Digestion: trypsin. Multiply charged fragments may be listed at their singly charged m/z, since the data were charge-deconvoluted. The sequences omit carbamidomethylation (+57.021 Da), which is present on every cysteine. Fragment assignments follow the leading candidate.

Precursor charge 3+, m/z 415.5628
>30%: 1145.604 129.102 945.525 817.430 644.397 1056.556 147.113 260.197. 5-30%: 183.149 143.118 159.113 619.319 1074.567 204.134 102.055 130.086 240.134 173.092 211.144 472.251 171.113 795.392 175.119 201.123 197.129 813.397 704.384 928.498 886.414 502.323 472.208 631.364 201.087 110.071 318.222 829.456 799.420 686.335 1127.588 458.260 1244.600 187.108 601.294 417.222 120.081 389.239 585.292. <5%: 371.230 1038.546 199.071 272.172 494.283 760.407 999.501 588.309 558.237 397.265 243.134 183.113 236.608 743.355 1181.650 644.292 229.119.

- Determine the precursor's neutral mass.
  In daltons, 1243.667, from (m/z − 1.00728) × 3.

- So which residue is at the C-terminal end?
  That is lysine (K).

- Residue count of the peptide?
  Residues: 11.

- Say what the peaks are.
  y1 +K (147.113); y2 +L (260.197); y3 +E (389.239); y4 +L (502.323); y5 +E (631.364); y6 +E (760.407); y7 +G (817.430); y8 +K (945.525); y9 +E (1074.567); y10 +A (1145.604); b2 +VA (171.113); b7 (743.355); y1-18 (129.102); y1-17 (130.086); y3-18 (371.230); y7-18 (799.420); y8-17 (928.498); y9-18 (1056.556); y10-18 (1127.588); a2 (143.118); internal AE-28 (173.092); internal AE (201.087); internal EL (243.134); imm. E (102.055)

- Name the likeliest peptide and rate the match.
  VAEKGEELELK (prob. 99%)

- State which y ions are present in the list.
  y1, y2, y3, y4, y5, y6, y7, y8, y9 and y10.